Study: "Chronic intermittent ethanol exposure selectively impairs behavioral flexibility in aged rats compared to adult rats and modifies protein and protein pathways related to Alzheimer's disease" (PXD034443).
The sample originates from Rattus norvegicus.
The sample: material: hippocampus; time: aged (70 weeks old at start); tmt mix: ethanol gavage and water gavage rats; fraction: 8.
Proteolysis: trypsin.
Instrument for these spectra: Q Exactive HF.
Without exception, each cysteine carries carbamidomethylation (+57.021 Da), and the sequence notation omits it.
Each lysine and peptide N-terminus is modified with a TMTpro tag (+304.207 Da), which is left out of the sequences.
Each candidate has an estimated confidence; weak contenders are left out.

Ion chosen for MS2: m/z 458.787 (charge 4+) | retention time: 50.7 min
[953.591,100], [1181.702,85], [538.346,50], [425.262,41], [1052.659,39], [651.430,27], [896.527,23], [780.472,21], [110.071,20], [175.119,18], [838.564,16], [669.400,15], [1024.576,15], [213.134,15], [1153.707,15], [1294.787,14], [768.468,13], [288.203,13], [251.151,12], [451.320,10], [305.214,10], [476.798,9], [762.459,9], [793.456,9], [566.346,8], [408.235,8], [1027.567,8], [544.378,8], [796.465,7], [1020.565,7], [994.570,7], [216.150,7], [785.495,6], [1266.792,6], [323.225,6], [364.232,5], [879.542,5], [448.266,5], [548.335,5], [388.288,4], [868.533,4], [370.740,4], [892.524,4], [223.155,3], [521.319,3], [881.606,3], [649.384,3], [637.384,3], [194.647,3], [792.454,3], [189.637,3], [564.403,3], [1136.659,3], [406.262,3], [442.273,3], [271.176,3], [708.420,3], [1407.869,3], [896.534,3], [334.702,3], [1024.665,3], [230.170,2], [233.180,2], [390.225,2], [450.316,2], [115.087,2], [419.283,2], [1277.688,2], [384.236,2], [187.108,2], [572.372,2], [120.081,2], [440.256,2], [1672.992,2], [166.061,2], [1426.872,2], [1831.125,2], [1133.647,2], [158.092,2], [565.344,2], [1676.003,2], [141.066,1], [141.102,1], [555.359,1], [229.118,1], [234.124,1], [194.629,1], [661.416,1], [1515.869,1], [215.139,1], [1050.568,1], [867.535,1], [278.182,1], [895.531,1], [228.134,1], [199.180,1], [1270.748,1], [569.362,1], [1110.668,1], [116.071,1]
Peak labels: 953.591 -> b3; 1181.702 -> b5; 538.346 -> y4; 425.262 -> y3; 1052.659 -> b4; 651.430 -> y5; 780.472 -> y6; 110.071 -> imm H; 175.119 -> y1; 838.564 -> b2; 213.134 -> y3++; 1153.707 -> a5; 1294.787 -> b6; 288.203 -> y2; 251.151 -> internal LH; 305.214 -> cleaved tag; 762.459 -> y6-H2O; 408.235 -> y3-NH3; 994.570 -> y8; 1266.792 -> a6; 364.232 -> internal ILH; 879.542 -> y7; 548.335 -> internal KD; 223.155 -> internal LH-CO; 521.319 -> y4-NH3; 406.262 -> b1; 271.176 -> y2-NH3; 1407.869 -> b7; 1024.665 -> a4; 1426.872 -> y9; 158.092 -> y1-NH3; 229.118 -> internal VE
Putative peptide: TKDVEILHLR (prob. 0.99)
Modifications: only the fixed ones | Chemical formula: C70[13C]14H144N18[15N]4O22 | Calculated mass: 1831.1177 Da | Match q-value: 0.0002 | Observed mass: 1831.119 Da | Stretches of unproven order: none